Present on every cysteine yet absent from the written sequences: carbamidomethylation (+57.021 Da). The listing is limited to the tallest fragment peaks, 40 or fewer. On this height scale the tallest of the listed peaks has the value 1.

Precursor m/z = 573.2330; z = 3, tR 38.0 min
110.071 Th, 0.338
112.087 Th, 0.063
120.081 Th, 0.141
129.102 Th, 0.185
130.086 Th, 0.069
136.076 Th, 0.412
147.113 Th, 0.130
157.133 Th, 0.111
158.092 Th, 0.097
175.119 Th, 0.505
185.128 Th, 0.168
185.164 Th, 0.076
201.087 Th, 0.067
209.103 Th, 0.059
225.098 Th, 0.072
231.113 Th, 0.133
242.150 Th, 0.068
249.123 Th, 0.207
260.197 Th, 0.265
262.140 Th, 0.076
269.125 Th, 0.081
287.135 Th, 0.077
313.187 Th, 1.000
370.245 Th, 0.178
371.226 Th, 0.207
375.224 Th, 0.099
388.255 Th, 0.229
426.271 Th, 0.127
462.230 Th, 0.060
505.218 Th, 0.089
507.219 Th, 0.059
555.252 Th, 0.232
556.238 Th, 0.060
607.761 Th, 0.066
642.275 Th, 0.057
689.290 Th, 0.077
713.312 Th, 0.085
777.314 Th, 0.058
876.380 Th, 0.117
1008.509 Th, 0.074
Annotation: y1 +R 175.119; y6 777.314; y1-NH3 158.092; y4-CH4SO 505.218; y5-CH4SO 642.275; y6-CH4SO 713.312; y7-CH4SO 876.380; a2 249.123; H immonium 110.071; R-NH3 immonium 112.087; F immonium 120.081; Y immonium 136.076
Proposed peptide: EFYNSHYAHSCM[Oxidation]R
Posterior probability: 60%
Alternative assignments: none in contention
Precursor neutral mass: 1716.677 Da

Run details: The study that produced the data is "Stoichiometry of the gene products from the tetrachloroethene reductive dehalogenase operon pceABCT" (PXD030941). Organism(s): Dehalobacter restrictus. Enzymatic digestion was performed using trypsin. For these measurements the instrument was Orbitrap Exploris 480 and fragmentation was done by HCD.